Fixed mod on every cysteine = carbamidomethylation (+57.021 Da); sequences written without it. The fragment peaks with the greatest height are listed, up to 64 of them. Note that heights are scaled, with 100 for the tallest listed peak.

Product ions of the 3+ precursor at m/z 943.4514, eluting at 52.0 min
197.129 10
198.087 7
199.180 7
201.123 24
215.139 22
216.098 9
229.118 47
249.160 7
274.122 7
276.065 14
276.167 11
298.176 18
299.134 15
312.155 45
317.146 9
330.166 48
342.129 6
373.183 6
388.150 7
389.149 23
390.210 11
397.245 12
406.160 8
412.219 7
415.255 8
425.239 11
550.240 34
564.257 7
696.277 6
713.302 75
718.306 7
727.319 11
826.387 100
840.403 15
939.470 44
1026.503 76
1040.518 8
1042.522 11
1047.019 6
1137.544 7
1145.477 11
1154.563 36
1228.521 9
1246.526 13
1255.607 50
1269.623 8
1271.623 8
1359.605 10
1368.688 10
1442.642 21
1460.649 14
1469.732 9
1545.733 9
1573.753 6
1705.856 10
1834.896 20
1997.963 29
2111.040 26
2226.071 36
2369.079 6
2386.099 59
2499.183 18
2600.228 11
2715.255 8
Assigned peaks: 276.167 y(2) +TR | 390.210 y(3) +N | 550.240 y(4) +C | 713.302 y(5) +Y | 826.387 y(6) +I | 939.470 y(7) +I | 1026.503 y(8) +S | 1154.563 y(9) +Q | 1255.607 y(10) +T | 1368.688 y(11) +I | 1469.732 y(12) +T | 1834.896 y(15) +E[Cation:Na]TL | 1997.963 y(16) +Y | 2111.040 y(17) +L | 2226.071 y(18) +D | 2386.099 y(19) +C | 2499.183 y(20) +L | 2600.228 y(21) +T | 2715.255 y(22) +D | 229.118 b(2) +LD | 330.166 b(3) +T | 718.306 b(6) +LCD | 1145.477 b(9) +LYE[Cation:Na] | 1246.526 b(10) +T | 1359.605 b(11) +L | 1460.649 b(12) +T | 1573.753 b(13) +I | 373.183 y(3)-17 | 696.277 y(5)-17 | 1137.544 y(9)-17 | 1047.019 y(17)-18(2+) | 2369.079 y(19)-17 | 312.155 b(3)-18 | 425.239 b(4)-18 | 1228.521 b(10)-18 | 1442.642 b(12)-18 | 201.123 a(2) | 197.129 TL-18 internal | 198.087 QS-18 internal | 215.139 TL internal | 216.098 QS internal | 274.122 LC internal | 276.065 CD internal | 299.134 TQS-18 internal | 317.146 TQS internal | 389.149 LCD internal
Candidate peptides:
1) LDTLCDLYETLTITQSIIYCNTR with a sodium ion in place of a proton (+21.982 Da) (unlocalised) 0.90
From protein: RNA helicase (PF3D7_1468700, Q8IKF0)
Organism: Plasmodium falciparum
Precursor neutral mass: 2827.332 Da

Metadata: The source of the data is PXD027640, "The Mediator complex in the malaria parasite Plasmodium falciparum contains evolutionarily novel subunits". Sample from Plasmodium falciparum 3D7. Conditions of this sample: strain: 3D7; genotype: PfMed31 HA-tagged; treatment: bait: PfMed31-HA. The peptides result from digestion with trypsin. Spectrometer: Q Exactive.